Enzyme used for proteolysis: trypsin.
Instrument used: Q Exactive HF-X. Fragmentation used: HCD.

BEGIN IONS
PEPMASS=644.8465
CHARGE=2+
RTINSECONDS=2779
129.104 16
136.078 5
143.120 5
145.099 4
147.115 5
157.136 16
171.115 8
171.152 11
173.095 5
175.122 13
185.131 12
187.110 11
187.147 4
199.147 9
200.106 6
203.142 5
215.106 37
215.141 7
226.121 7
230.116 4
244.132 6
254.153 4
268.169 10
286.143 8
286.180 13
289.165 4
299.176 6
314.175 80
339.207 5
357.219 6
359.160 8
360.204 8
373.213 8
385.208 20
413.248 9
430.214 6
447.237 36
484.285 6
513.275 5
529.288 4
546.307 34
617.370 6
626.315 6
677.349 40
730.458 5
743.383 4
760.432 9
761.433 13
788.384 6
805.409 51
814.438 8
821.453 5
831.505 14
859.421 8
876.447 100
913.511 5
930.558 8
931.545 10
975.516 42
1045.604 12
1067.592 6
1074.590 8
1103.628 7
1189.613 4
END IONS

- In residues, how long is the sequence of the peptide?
  Peptide length = 12 residues.

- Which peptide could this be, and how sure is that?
  #1 VDVVAQMVSANR	99%

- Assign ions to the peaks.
  143.120: internal-VA-CO; 171.115: internal-VA; 171.152: internal-VV-CO; 175.122: y1; 187.110: a2; 199.147: internal-VV; 200.106: internal-AQ; 215.106: b2; 286.180: a3; 289.165: y2; 299.176: internal-VAQ; 314.175: b3; 360.204: y3; 413.248: b4; 430.214: y8-NH3^2+; 447.237: y4; 484.285: b5; 546.307: y5; 677.349: y6; 743.383: b7; 788.384: y7-NH3; 805.409: y7; 859.421: y8-NH3; 876.447: y8; 975.516: y9; 1074.590: y10; 1189.613: y11